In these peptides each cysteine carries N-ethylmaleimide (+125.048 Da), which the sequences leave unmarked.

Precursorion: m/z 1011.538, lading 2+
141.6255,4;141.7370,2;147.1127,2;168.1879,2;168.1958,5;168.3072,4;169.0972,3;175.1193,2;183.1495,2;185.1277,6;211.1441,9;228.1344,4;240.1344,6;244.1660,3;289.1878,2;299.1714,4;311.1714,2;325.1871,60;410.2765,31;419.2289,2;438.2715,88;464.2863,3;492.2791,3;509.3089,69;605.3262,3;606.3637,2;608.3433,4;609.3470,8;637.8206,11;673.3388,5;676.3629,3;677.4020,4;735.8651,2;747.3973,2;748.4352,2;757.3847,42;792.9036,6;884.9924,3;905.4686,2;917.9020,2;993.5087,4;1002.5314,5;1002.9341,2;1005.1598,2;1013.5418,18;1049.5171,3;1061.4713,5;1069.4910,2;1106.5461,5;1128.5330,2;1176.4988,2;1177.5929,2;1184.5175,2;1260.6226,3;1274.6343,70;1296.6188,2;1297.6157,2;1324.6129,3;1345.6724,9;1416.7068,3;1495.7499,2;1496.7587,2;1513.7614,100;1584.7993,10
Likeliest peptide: [+26.0157]-IANLAPAAPAGGSSAAASASAAAK [fairly confident, 90%]
PTMs: an acetaldehyde adduct on the N-terminus
Theoretical neutral mass: 2021.0542 Da
Cleavages seen: 15 of 23
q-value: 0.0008
Precursor neutral mass: 2021.061 Da
Annotation:
147.1127 y1
289.1878 y3
605.3262 y7
676.3629 y8
747.3973 y9
905.4686 y11
1049.5171 y13
1106.5461 y14
1274.6343 y16
637.8206 y16(2+)
1345.6724 y17
673.3388 y17(2+)
1416.7068 y18
1513.7614 y19
757.3847 y19(2+)
1584.7993 y20
792.9036 y20(2+)
211.1441 b2
325.1871 b3
438.2715 b4
509.3089 b5
606.3637 b6
677.4020 b7
748.4352 b8
1495.7499 y19-H2O
492.2791 b5-NH3
1013.5418 b12-NH3
183.1495 a2
410.2765 a4
1002.5314 parent-H2O(2+)
169.0972 int(AP)
185.1277 int(LA)
228.1344 int(NL)
240.1344 int(APA)
299.1714 int(ANL)
311.1714 int(APAA)
1496.7587 y19-H2O iso1

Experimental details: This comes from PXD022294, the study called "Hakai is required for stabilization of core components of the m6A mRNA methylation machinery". In terms of species, the sample is from Drosophila melanogaster. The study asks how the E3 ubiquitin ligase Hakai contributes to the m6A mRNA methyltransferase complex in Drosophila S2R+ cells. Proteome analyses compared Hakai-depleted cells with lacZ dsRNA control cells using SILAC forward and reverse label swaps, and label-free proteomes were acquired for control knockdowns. Sample details: strain: S2R+; material: cells; silac mix: Hakai knockdown (heavy) vs lacZ control knockdown (light), forward. The protein sample was treated with trypsin for digestion. The peptide ions were fragmented by HCD; the mass spectrometer was Q Exactive Plus.